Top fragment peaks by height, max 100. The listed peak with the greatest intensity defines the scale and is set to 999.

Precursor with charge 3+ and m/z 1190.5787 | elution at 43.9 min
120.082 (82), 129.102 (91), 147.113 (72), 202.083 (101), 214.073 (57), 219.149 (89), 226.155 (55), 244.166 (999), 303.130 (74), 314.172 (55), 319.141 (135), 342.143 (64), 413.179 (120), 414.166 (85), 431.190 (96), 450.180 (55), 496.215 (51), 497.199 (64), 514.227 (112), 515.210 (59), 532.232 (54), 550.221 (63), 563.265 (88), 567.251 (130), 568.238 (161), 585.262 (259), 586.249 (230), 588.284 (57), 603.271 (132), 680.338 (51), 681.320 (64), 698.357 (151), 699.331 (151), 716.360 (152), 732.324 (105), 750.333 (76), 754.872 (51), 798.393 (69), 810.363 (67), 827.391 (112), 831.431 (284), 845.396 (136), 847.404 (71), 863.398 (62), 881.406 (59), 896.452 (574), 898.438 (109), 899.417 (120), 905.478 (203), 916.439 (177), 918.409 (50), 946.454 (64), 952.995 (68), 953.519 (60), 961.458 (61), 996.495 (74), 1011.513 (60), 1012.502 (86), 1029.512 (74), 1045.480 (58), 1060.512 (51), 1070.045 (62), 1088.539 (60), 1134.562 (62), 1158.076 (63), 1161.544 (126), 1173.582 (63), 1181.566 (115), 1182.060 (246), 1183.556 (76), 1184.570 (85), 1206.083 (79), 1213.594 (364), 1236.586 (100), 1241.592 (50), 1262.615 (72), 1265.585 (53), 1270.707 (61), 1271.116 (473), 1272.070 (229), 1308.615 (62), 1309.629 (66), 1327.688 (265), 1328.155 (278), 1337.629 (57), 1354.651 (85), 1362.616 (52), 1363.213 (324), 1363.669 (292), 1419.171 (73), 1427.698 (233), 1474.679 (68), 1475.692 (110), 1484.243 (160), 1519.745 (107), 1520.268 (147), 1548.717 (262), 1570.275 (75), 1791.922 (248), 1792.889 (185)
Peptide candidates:
1. SNTGATALEALN(deam)GTEFSIPVSSLFTNDGTGTRDPK (99%)
Chemical formula: C152H241N41O58
Mass error: -0.7 ppm
From protein: YceI family protein (Celly_2528, F0RI64)
Neutral mass: 3568.714 Da
Order not shown by the fragments: S1-N2, G4-A5, G13-T14, P19-V20, S22-L23, G28-D33
Fragment ions:
* 120.08 = imm. F
* 129.10 = y1-H2O
* 147.11 = y1
* 202.08 = b2
* 226.16 = y2-H2O
* 244.17 = y2
* 303.13 = b3
* 314.17 = int(ALE)
* 342.14 = b4-H2O
* 413.18 = b5-H2O
* 414.17 = b5-NH3
* 431.19 = b5
* 514.23 = b6-H2O
* 515.21 = b6-NH3
* 532.23 = b6
* 585.26 = b7-H2O
* 586.25 = b7-NH3
* 603.27 = b7
* 698.36 = b8-H2O
* 699.33 = b8-NH3
* 716.36 = b8
* 754.87 = y14(2+)
* 798.39 = y15(2+)
* 827.39 = b9-H2O
* 831.43 = y8
* 845.40 = b9
* 896.45 = y17(2+)
* 898.44 = b10-H2O
* 899.42 = b10-NH3
* 916.44 = b10
* 946.45 = y9
* 953.00 = y18(2+)
* 996.50 = y19(2+)
* 1011.51 = b11-H2O
* 1012.50 = b11-NH3
* 1029.51 = b11
* 1060.51 = y10
* 1070.05 = y20(2+)
* 1134.56 = y21(2+)
* 1161.54 = y11
* 1183.56 = b13-H2O
* 1184.57 = p-H2O(3+)
* 1213.59 = y23(2+)
* 1262.62 = y24-NH3(2+)
* 1271.12 = y24(2+)
* 1308.62 = y12
* 1309.63 = y12 13C
* 1354.65 = y26-NH3(2+)
* 1419.17 = y27-NH3(2+)
* 1427.70 = y27(2+)
* 1475.69 = y28-NH3(2+)
* 1484.24 = y28(2+)
* 1519.75 = y29(2+)
* 1570.28 = y30(2+)
* 1791.92 = y17

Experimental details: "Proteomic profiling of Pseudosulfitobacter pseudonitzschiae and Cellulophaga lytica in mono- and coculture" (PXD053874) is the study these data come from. Organisms in this study: Cellulophaga lytica and Pseudosulfitobacter pseudonitzschiae. The sample: material: cells from agar colonies; medium: RMAR agar (1.2% agar). Protein cleavage by trypsin. Instrument used: Orbitrap Exploris 480. Fragmentation used: HCD.